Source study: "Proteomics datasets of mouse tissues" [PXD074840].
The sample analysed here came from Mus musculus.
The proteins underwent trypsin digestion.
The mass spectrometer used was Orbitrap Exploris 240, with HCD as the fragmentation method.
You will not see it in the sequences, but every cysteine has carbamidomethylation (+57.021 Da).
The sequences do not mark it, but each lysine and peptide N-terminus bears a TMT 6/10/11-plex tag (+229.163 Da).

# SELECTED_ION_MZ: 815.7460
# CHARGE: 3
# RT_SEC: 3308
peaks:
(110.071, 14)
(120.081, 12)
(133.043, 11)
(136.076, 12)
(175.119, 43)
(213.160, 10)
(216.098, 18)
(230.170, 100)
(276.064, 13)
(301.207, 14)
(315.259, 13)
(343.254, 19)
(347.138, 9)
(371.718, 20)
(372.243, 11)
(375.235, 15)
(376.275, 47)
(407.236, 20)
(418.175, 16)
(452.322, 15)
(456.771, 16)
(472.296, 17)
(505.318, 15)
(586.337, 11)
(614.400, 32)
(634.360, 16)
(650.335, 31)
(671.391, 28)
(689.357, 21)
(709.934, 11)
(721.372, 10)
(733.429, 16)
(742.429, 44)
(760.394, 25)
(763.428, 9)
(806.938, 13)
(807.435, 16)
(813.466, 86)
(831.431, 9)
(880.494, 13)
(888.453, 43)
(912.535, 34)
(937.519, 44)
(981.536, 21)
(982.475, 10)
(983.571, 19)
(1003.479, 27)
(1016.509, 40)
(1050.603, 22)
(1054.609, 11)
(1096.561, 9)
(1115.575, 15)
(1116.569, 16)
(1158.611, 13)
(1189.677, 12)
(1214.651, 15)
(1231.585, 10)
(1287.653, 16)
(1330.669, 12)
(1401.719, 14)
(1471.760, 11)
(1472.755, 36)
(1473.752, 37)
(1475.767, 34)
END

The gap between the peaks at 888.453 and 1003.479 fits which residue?
The gap amounts to 115.026; the matching residue is aspartate (D) at residue mass 115.027.

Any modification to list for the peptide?
Negative.

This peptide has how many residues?
Number of residues: 23.

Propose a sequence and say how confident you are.
LAAEGAAVAACDLDGAAAQDTVR (prob. 99%)

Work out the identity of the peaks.
175.119 -> y(1), 375.235 -> y(3), 689.357 -> y(6), 760.394 -> y(7), 831.431 -> y(8), 888.453 -> y(9), 1003.479 -> y(10), 1116.569 -> y(11), 1231.585 -> y(12), 343.254 -> b(1), 671.391 -> b(5), 742.429 -> b(6), 813.466 -> b(7), 912.535 -> b(8), 983.571 -> b(9), 1054.609 -> b(10), 315.259 -> a(1), 133.043 -> immonium C(cam), 230.170 -> intact tag
Probable second peptide in the scan: AAYDAFNSWK (2+, m/z 815.94): 372.243 -> b(2), 376.275 -> y(1), 650.335 -> b(4), 721.372 -> b(5), 763.428 -> y(4), 981.536 -> y(6), 1096.561 -> y(7), 1330.669 -> y(9)